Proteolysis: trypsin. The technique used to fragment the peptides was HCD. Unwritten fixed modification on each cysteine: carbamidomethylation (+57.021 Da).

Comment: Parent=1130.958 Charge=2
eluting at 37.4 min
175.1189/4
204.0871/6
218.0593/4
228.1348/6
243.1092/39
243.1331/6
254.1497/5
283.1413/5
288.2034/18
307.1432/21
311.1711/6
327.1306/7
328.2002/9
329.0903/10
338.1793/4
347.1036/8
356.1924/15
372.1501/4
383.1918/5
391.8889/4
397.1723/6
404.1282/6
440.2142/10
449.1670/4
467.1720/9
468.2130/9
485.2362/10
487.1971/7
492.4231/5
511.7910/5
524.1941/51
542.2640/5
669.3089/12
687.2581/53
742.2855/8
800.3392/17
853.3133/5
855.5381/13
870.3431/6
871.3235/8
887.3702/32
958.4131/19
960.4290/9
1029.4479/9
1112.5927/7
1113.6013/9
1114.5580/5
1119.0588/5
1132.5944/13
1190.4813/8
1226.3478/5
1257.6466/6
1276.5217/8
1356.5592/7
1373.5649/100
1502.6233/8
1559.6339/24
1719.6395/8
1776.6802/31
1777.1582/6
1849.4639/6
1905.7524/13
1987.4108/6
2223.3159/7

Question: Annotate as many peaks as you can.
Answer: y2+ +CK = 307.1432, y3+ +C = 467.1720, y4+ +G = 524.1941, y5+ +Y = 687.2581, y6+ +L = 800.3392, y7+ +S = 887.3702, y8+ +A = 958.4131, y9+ +A = 1029.4479, y11+ +SC = 1276.5217, y12+ +P = 1373.5649, y13+ +E = 1502.6233, y14+ +G = 1559.6339, y15+ +C = 1719.6395, y16+ +G = 1776.6802, b3+ +GAN = 243.1092, b4+ +L = 356.1924, b5+ +E = 485.2362, b6+ +G = 542.2640, y3-H2O+ = 449.1670, b4-H2O+ = 338.1793, b5-NH3+ = 468.2130, b8-NH3+ = 742.2855, b9-H2O+ = 870.3431, b9-NH3+ = 871.3235, a4+ = 328.2002, GC internal = 218.0593, NL internal = 228.1348, LE internal = 243.1331, EGC-H2O internal = 329.0903, EGC internal = 347.1036, PSCAA internal = 487.1971

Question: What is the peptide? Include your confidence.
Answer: GANLEGCGEPSCAASLYGCCK [99%]

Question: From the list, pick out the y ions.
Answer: y2, y3, y4, y5, y6, y7, y8, y9, y11, y12, y13, y14, y15 and y16.